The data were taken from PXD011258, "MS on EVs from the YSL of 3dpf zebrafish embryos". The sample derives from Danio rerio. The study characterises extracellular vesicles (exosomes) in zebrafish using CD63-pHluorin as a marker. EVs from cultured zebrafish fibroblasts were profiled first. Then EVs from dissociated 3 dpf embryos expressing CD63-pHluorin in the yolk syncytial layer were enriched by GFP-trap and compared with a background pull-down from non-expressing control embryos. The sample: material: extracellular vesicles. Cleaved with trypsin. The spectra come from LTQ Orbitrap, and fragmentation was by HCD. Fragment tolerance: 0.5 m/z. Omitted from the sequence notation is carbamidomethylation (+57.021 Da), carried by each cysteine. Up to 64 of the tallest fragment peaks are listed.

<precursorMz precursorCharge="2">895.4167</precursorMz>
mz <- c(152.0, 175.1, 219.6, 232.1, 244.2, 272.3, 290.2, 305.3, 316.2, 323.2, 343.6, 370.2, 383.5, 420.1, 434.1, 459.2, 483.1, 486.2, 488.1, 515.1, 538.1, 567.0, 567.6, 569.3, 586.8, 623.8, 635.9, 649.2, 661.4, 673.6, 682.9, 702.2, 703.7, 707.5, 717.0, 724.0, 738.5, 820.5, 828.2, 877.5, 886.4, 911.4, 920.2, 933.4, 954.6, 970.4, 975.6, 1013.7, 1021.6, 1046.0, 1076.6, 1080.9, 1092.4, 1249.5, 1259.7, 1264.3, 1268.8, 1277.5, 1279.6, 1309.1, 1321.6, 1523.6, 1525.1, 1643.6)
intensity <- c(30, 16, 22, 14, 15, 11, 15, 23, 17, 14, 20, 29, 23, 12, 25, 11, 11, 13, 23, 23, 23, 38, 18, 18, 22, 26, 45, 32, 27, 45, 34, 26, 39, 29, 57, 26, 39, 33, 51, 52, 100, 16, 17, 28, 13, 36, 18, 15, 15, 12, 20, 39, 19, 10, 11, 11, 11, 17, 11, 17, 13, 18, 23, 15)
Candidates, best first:
1. [Acetyl]-HSSECTLILTEGDSAK: 70%
Neutral mass: 1788.819 Da
Explained peaks: a1 152.0 | y3 305.3 | y4 420.1 | y5-H2O 459.2 | b4 483.1 | y7 707.5 | y8 820.5 | precursor-H2O^2 886.4 | y9 933.4 | b8 970.4 | y14 1523.6 | b15 1643.6